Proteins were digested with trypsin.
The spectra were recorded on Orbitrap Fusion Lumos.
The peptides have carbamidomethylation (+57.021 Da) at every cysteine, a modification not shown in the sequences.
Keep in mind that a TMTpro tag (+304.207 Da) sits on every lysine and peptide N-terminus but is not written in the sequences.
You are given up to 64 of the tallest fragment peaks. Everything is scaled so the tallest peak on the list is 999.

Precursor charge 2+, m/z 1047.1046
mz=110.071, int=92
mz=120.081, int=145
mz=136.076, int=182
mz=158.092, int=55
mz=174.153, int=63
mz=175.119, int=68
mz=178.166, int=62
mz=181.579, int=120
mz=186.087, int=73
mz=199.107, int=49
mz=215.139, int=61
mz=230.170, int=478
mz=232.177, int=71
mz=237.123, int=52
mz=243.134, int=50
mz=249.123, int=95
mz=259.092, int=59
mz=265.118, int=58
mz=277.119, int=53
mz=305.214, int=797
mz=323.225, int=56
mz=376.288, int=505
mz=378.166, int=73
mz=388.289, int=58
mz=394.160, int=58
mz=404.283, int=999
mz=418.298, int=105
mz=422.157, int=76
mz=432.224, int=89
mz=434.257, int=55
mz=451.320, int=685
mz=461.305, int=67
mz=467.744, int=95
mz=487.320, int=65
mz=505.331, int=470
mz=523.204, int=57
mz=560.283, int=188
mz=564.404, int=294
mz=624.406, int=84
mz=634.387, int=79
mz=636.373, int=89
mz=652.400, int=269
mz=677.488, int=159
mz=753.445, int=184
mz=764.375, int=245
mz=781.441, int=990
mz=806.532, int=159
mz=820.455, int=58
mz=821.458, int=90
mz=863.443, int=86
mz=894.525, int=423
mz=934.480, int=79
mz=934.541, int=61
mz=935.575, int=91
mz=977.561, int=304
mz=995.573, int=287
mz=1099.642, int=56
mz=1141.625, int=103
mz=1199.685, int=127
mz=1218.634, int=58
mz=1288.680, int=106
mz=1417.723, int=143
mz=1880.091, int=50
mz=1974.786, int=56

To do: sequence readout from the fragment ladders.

For precursor m/z 1047.1046 and charge 2+: neutral mass 2092.195 Da.

The y series is read from the C-terminus and starts from water plus a proton (19.018):
y1 451.320: +432.302 = K(+304.21)
y2 564.404: +113.084 = L/I
y3 677.488: +113.084 = L/I
y4 806.532: +129.044 = E
y5 935.575: +129.043 = E
y7 1199.685: +264.110 = a gap (could be T + Y, in either order)
From the final y ion to the full peptide (MH+): 893.52 = a gap that this step does not resolve

b-ion series, N-terminus onward, starting at 1.007 (a proton):
b1 404.283: +403.276 = V with the terminal +304.21
b2 505.331: +101.048 = T
b3 652.400: +147.069 = F
b4 781.441: +129.041 = E
b5 894.525: +113.084 = L/I
b6 995.573: +101.048 = T

Between the cleavages of b 995.573 and y 935.575, by the precursor mass: 163.06 = Y

The sequence assigned to this spectrum is VTFELTYEELLK, and its computed mass is 2092.195 Da. The ladders do not distinguish L from I.

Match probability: 99%
Explained peaks: y1 (451.32) | y2 (564.40) | y3 (677.49) | y4 (806.53) | y5 (935.58) | y7 (1199.69) | b1 (404.28) | b2 (505.33) | b3 (652.40) | b4 (781.44) | b5 (894.53) | b6 (995.57) | b2-H2O (487.32) | b3-H2O (634.39) | b6-H2O (977.56) | a1 (376.29) | a3 (624.41) | a4 (753.45) | int. LT (215.14) | int. TY-CO (237.12) | int. EL (243.13) | int. TF (249.12) | int. EE (259.09) | int. TY (265.12) | int. FE (277.12) | int. TFE (378.17) | int. TYE (394.16) | int. YEE (422.16) | int. TYEE (523.20) | Imm-F (120.08) | Imm-Y (136.08) | cleaved tag (305.21)